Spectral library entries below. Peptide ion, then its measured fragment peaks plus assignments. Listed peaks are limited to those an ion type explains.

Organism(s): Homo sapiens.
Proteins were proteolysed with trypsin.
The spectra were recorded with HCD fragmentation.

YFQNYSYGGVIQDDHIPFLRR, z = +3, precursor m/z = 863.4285
110.072	108	immonium H
120.081	595	immonium F
136.076	999	immonium Y
175.119	318	y1
243.109	91	int(QN)
283.144	587	a2
311.139	130	b2
469.789	278	y7++
527.302	142	y8++
671.402	155	y5-NH3
688.426	148	y5
705.387	66	y11++
783.439	81	y13++
811.939	388	y14++
893.484	245	y15++
928.468	65	y16-NH3++
936.986	572	y16++
938.568	391	y7
1018.522	360	y17++
1053.598	118	y8
1066.533	71	y18-H2O++
1067.037	120	y18-NH3++
1075.551	351	y18++
1131.062	159	y19-NH3++
1139.576	164	y19++
1151.599	97	y9-NH3
Posterior probability: 0.99